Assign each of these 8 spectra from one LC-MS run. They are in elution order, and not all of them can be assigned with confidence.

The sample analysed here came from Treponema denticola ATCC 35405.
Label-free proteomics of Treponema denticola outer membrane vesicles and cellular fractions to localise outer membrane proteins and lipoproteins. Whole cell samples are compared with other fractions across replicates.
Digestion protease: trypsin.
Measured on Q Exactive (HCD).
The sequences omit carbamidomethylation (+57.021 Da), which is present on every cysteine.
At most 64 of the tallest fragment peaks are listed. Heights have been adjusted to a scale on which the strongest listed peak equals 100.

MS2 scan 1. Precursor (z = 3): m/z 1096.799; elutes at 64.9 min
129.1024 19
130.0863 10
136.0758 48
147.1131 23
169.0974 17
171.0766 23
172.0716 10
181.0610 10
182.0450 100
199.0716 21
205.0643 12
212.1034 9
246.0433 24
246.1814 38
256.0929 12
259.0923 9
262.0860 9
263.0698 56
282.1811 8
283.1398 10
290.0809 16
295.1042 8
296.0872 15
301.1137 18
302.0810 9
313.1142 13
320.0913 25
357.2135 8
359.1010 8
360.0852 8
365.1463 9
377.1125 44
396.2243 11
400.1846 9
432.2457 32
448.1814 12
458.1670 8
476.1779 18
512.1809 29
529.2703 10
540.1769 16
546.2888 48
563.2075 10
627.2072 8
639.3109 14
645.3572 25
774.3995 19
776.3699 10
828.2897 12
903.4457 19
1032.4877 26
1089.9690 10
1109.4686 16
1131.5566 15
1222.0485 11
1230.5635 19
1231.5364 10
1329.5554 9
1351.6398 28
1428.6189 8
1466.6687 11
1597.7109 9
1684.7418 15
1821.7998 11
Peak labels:
- 147.1131: y1 +K
- 246.1814: y2 +V
- 432.2457: y4 +GE
- 546.2888: y5 +N
- 645.3572: y6 +V
- 774.3995: y7 +E
- 903.4457: y8 +E
- 1032.4877: y9 +E
- 1131.5566: y10 +V
- 1351.6398: y12 +GY
- 1466.6687: y13 +D
- 1597.7109: y14 +M
- 1684.7418: y15 +S
- 1821.7998: y16 +H
- 1089.9690: y19++ +NQD
- 1230.5635: y22++ +PAI
- 263.0698: b2 +DM(ox)
- 320.0913: b3 +G
- 377.1125: b4 +G
- 540.1769: b5 +Y
- 627.2072: b6 +S
- 828.2897: b8 +SN
- 1109.4686: b11 +PAI
- 129.1024: y1-H2O
- 130.0863: y1-NH3
- 357.2135: y3-H2O
- 1222.0485: y22-NH3++
- 199.0716: b2-CH4SO
- 256.0929: b3-CH4SO
- 302.0810: b3-H2O
- 313.1142: b4-CH4SO
- 359.1010: b4-H2O
- 476.1779: b5-CH4SO
- 563.2075: b6-CH4SO
- 512.1809: a5
- 169.0974: PA internal
- 172.0716: NG internal
- 205.0643: M(ox)G internal
- 212.1034: NP internal
- 259.0923: EE internal
- 262.0860: M(ox)GG internal
- 282.1811: PAI internal
- 283.1398: NPA internal
- 301.1137: NGE internal
- 365.1463: GGYS internal
- 396.2243: NPAI internal
- 400.1846: EVNG internal
- 639.3109: PAINQD internal
- 136.0758: immonium Y
Suggested sequence: DM(ox)GGYSSNPAINQDHSMDGYVEEEVNGEVK via the M+1 peak, confident, 99%

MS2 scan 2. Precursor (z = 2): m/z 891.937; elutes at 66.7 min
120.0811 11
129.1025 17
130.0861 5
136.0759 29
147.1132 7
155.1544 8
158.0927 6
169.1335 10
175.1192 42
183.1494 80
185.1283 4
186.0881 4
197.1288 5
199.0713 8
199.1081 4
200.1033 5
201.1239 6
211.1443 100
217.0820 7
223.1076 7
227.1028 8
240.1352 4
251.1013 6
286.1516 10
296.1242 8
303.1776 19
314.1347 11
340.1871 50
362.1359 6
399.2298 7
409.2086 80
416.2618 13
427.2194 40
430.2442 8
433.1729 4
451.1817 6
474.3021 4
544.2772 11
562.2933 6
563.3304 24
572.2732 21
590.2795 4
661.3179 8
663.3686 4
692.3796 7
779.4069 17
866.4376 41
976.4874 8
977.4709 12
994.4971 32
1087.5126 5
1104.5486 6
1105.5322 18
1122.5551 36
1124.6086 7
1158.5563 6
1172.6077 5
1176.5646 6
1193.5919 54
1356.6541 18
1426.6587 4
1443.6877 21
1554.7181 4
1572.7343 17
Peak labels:
- 175.1192: y1 +R
- 303.1776: y2 +Q
- 416.2618: y3 +I
- 563.3304: y4 +F
- 692.3796: y5 +E
- 779.4069: y6 +S
- 866.4376: y7 +S
- 994.4971: y8 +Q
- 1122.5551: y9 +Q
- 1193.5919: y10 +A
- 1356.6541: y11 +Y
- 1443.6877: y12 +S
- 1572.7343: y13 +E
- 211.1443: b2 +(+26)-LA
- 340.1871: b3 +E
- 427.2194: b4 +S
- 590.2795: b5 +Y
- 661.3179: b6 +A
- 158.0927: y1-NH3
- 286.1516: y2-NH3
- 976.4874: y8-H2O
- 977.4709: y8-NH3
- 1104.5486: y9-H2O
- 1105.5322: y9-NH3
- 1176.5646: y10-NH3
- 1426.6587: y12-NH3
- 1554.7181: y13-H2O
- 409.2086: b4-H2O
- 572.2732: b5-H2O
- 183.1494: a2
- 199.0713: ES-H2O internal
- 200.1033: AQ internal
- 217.0820: ES internal
- 223.1076: SY-CO internal
- 251.1013: SY internal
- 451.1817: AESY internal
- 120.0811: immonium F
- 136.0759: immonium Y
Suggested sequence: (+26)-LAESYAQQSSEFIQR, probable, 90%

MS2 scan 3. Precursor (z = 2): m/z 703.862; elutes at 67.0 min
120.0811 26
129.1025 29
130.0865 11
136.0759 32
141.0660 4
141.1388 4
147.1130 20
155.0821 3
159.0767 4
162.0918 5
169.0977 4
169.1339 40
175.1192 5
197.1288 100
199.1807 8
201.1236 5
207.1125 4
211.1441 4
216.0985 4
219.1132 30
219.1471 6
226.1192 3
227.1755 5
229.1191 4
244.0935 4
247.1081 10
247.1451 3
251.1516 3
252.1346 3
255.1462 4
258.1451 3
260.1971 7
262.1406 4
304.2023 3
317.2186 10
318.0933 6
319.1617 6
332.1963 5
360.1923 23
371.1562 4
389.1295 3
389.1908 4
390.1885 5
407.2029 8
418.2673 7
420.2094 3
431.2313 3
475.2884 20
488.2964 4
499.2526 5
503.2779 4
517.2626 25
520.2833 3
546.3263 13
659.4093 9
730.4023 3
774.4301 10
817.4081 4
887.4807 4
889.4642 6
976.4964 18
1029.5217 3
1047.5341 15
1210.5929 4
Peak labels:
- 147.1130: y1 +K
- 260.1971: y2 +L
- 317.2186: y3 +G
- 418.2673: y4 +T
- 475.2884: y5 +G
- 546.3263: y6 +A
- 659.4093: y7 +L
- 774.4301: y8 +D
- 889.4642: y9 +D
- 976.4964: y10 +S
- 1047.5341: y11 +A
- 1210.5929: y12 +Y
- 197.1288: b2 +(+26)-LG
- 360.1923: b3 +Y
- 431.2313: b4 +A
- 129.1025: y1-H2O
- 130.0865: y1-NH3
- 1029.5217: y11-H2O
- 169.1339: a2
- 332.1963: a3
- 141.0660: AS-H2O internal
- 159.0767: AS internal
- 201.1236: DL-CO internal
- 216.0985: GTG internal
- 229.1191: DL internal
- 318.0933: SDD internal
- 389.1295: ASDD internal
- 136.0759: immonium Y
Suggested sequence: (+26)-LGYASDDLAGTGLK, probable, 85%

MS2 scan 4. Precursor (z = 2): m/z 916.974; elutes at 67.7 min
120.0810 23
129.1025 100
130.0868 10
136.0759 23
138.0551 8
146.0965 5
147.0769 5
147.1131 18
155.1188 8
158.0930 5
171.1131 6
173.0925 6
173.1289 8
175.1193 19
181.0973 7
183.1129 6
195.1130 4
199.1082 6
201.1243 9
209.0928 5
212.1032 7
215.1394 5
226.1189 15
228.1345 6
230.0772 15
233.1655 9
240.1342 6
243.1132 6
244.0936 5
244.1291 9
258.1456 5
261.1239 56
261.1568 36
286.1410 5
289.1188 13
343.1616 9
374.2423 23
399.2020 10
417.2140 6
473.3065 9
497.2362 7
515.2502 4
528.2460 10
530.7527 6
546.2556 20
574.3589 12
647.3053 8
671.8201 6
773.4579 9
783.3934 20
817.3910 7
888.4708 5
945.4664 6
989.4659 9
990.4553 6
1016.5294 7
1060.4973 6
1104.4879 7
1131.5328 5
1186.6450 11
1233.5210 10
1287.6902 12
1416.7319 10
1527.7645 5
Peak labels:
- 147.1131: y1 +K
- 261.1568: y2 +N
- 374.2423: y3 +L
- 473.3065: y4 +V
- 574.3589: y5 +T
- 773.4579: y7 +AQ
- 888.4708: y8 +D
- 1016.5294: y9 +Q
- 1186.6450: y11 +GL
- 1287.6902: y12 +T
- 1416.7319: y13 +E
- 289.1188: b2 +(+26)-DF
- 417.2140: b3 +K
- 546.2556: b4 +E
- 647.3053: b5 +T
- 945.4664: b8 +GLQ
- 1060.4973: b9 +D
- 530.7527: b9++
- 1131.5328: b10 +A
- 129.1025: y1-H2O
- 130.0868: y1-NH3
- 244.1291: y2-NH3
- 399.2020: b3-H2O
- 528.2460: b4-H2O
- 671.8201: b12-H2O++
- 261.1239: a2
- 171.1131: GL internal
- 173.1289: TV-CO internal
- 183.1129: TV-H2O internal
- 201.1243: TV internal
- 228.1345: LN internal
- 240.1342: KE-H2O internal
- 244.0936: QD internal
- 258.1456: KE internal
- 120.0810: immonium F
Suggested sequence: (+26)-DFKETGLQDAQTVLNK, likely, 80%

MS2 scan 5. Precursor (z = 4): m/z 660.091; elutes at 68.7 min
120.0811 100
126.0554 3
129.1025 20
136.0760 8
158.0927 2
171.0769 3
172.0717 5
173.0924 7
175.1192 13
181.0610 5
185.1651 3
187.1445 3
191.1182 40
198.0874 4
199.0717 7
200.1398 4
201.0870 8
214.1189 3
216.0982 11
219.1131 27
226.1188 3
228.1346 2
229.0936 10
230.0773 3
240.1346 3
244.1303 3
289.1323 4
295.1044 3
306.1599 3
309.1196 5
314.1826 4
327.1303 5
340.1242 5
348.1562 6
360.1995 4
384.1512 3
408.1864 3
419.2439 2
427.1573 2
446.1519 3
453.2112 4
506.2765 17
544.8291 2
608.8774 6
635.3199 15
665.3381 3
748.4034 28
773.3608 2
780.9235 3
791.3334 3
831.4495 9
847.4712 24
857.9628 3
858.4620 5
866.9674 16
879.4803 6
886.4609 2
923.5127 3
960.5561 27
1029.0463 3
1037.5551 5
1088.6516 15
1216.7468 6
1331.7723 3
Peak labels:
- 175.1192: y1 +R
- 306.1599: y2 +M
- 419.2439: y3 +L
- 506.2765: y4 +S
- 635.3199: y5 +E
- 748.4034: y6 +L
- 847.4712: y7 +V
- 960.5561: y8 +L
- 1088.6516: y9 +K
- 544.8291: y9++
- 1216.7468: y10 +K
- 608.8774: y10++
- 1331.7723: y11 +D
- 780.9235: y13++ +ND
- 831.4495: y14++ +T
- 866.9674: y15++ +A
- 923.5127: y16++ +I
- 1037.5551: y19++ +GGN
- 219.1131: b2 +FA
- 348.1562: b3 +E
- 791.3334: b8
- 158.0927: y1-NH3
- 289.1323: y2-NH3
- 857.9628: y15-H2O++
- 858.4620: y15-NH3++
- 1029.0463: y19-NH3++
- 191.1182: a2
- 172.0717: GN internal
- 173.0924: AT internal
- 198.0874: SQ-H2O internal
- 200.1398: NI-CO internal
- 201.0870: AE internal
- 216.0982: SQ internal
- 228.1346: NI internal
- 229.0936: GGN internal
- 230.0773: ND internal
- 244.1303: DK internal
- 446.1519: TNDD internal
- 120.0811: immonium F
Suggested sequence: FAESQGGNIATNDDKKLVLESLMR via the M+1 peak, confident, 99%

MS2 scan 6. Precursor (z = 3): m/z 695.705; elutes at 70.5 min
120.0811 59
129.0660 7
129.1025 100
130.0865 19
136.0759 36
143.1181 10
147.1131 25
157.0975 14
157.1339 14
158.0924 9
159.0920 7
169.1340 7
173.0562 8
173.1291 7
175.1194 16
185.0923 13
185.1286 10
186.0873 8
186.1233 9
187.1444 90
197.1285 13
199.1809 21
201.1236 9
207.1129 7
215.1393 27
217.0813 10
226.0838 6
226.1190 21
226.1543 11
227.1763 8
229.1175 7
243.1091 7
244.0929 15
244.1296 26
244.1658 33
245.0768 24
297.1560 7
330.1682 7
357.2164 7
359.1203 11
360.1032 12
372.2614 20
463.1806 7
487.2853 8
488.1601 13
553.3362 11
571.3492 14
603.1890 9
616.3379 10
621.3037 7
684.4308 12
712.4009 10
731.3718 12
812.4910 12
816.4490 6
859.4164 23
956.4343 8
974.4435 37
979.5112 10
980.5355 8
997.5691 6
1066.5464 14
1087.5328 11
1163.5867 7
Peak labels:
- 147.1131: y1 +K
- 244.1658: y2 +P
- 372.2614: y3 +K
- 487.2853: y4 +D
- 859.4164: y8
- 974.4435: y9 +N(deam)
- 1087.5328: y10 +I
- 215.1393: b2 +TL
- 330.1682: b3 +D
- 571.3492: b5 +KL
- 684.4308: b6 +I
- 812.4910: b7 +Q
- 997.5691: b9 +NA
- 129.1025: y1-H2O
- 130.0865: y1-NH3
- 226.1543: y2-H2O
- 956.4343: y9-H2O
- 197.1285: b2-H2O
- 553.3362: b5-H2O
- 980.5355: b9-NH3
- 187.1444: a2
- 244.0929: N(deam)GA internal
- 357.2164: LDK internal
- 359.1203: N(deam)GAD internal
- 360.1032: DED internal
Suggested sequence: TLDKLIQNAIN(deam)GADEDKPK via the M+1 peak, probable, 90%

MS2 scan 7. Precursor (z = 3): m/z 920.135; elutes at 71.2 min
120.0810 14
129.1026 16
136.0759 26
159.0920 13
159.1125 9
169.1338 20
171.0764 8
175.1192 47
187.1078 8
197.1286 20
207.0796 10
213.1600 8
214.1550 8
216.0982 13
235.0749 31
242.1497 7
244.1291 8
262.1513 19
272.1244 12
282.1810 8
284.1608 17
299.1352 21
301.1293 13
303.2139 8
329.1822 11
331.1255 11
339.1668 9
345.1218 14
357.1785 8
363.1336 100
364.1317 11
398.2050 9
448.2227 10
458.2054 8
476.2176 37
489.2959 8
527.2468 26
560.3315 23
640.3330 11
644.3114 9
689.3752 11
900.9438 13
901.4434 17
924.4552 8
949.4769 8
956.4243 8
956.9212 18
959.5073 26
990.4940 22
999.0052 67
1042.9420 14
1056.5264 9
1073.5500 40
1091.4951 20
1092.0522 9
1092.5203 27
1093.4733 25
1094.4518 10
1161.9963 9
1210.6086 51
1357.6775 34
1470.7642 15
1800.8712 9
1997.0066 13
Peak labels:
- 175.1192: y1 +R
- 303.2139: y2 +K
- 489.2959: y3 +W
- 560.3315: y4 +A
- 689.3752: y5 +E
- 959.5073: y8 +GNV
- 1073.5500: y9 +N
- 1210.6086: y10 +H
- 1357.6775: y11 +F
- 1470.7642: y12 +L
- 1800.8712: y15 +SNE
- 900.9438: y15++
- 1997.0066: y17 +PV
- 999.0052: y17++
- 1092.0522: y19++ +SV
- 235.0749: b2 +M(ox)S
- 363.1336: b3 +Q
- 476.2176: b4 +L
- 1056.5264: y9-NH3
- 990.4940: y17-NH3++
- 171.0764: b2-CH4SO
- 299.1352: b3-CH4SO
- 345.1218: b3-H2O
- 458.2054: b4-H2O
- 644.3114: b6-H2O
- 207.0796: a2
- 448.2227: a4
- 159.1125: VS-CO internal
- 169.1338: VP-CO internal
- 187.1078: VS internal
- 197.1286: VP internal
- 213.1600: LV internal
- 214.1550: QL-CO internal
- 216.0982: SQ internal
- 242.1497: QL internal
- 284.1608: SVP internal
- 329.1822: SQL internal
- 331.1255: SNE internal
- 339.1668: NEL-H2O internal
- 357.1785: NEL internal
- 398.2050: PVSN internal
- 527.2468: PVSNE internal
- 640.3330: PVSNEL internal
- 120.0810: immonium F
- 159.0920: immonium W
- 901.4434: y15++ iso1
Suggested sequence: M(ox)SQLVSVPVSNELFHNGNVEAWKR via the M+1 peak, confident, 99%

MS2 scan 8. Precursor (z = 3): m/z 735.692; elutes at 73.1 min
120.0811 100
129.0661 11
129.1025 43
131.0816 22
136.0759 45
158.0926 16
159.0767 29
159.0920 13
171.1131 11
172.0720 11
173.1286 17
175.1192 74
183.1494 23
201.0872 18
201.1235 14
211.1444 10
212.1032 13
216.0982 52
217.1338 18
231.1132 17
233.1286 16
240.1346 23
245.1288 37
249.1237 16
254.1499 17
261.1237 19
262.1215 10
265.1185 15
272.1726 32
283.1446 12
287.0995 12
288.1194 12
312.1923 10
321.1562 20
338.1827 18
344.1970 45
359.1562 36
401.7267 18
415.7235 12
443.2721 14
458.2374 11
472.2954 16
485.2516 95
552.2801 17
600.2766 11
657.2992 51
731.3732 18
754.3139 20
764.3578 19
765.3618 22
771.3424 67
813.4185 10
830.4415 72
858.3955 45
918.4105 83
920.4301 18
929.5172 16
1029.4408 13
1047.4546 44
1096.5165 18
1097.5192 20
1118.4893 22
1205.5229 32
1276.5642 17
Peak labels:
- 175.1192: y1 +R
- 338.1827: y2 +Y
- 485.2516: y3 +F
- 600.2766: y4 +D
- 657.2992: y5 +G
- 771.3424: y6 +N
- 918.4105: y7 +F
- 1047.4546: y8 +E
- 1118.4893: y9 +A
- 1205.5229: y10 +S
- 1276.5642: y11 +A
- 216.0982: b2 +TN
- 359.1562: b3 +E(me)
- 731.3732: b6 +KPF
- 830.4415: b7 +V
- 415.7235: b7++
- 929.5172: b8 +V
- 158.0926: y1-NH3
- 321.1562: y2-NH3
- 754.3139: y6-NH3
- 1029.4408: y8-H2O
- 813.4185: b7-NH3
- 131.0816: AS-CO internal
- 159.0767: AS internal
- 171.1131: VA internal
- 172.0720: NG internal
- 201.0872: AE internal
- 217.1338: PF-CO internal
- 245.1288: PF internal
- 287.0995: NGD internal
- 288.1194: SAE internal
- 344.1970: PFV internal
- 472.2954: KPFV internal
- 120.0811: immonium F
- 136.0759: immonium Y
Suggested sequence: TNE(me)KPFVVASAEFNGDFYR, probable, 90%